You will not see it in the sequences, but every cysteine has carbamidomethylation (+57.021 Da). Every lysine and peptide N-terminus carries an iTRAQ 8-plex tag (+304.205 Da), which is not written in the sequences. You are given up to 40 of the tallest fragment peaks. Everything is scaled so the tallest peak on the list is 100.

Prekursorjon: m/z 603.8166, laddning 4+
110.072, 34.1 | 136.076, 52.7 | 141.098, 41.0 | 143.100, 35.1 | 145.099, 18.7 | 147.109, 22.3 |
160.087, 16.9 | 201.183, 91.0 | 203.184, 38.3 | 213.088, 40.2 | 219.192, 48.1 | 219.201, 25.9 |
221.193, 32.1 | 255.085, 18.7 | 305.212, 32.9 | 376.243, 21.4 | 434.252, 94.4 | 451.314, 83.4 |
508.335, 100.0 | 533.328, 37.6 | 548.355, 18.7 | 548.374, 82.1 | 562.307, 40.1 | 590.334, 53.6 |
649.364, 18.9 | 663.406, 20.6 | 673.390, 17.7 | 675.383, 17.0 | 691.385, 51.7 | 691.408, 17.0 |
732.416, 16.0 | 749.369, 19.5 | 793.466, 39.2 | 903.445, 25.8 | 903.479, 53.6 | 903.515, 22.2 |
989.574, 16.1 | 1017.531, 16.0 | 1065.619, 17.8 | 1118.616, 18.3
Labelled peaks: {"y1": 451.314, "y2": 548.374, "y7": 989.574, "b1": 434.252, "b2": 562.307, "b3": 675.383, "b4": 732.416, "b7-H2O": 1017.531, "intact tag": 305.212}
Likeliest peptide: EQLGSSEDSVSPAAAMPK
Reliability: 90%
PTMs: only the fixed ones; Precursor error: -3.8 ppm; Matched intensity: 27%; Cleavages seen: 7 of 17; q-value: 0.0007

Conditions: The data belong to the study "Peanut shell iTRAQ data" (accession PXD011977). Taxon: Arachis hypogaea. Experimental condition: run type: fraction series; material: shell; extract: high-pH reversed-phase peptide fraction; itraq channels: mixed treatment conditions. The protease here was trypsin. These spectra were measured on TripleTOF 5600.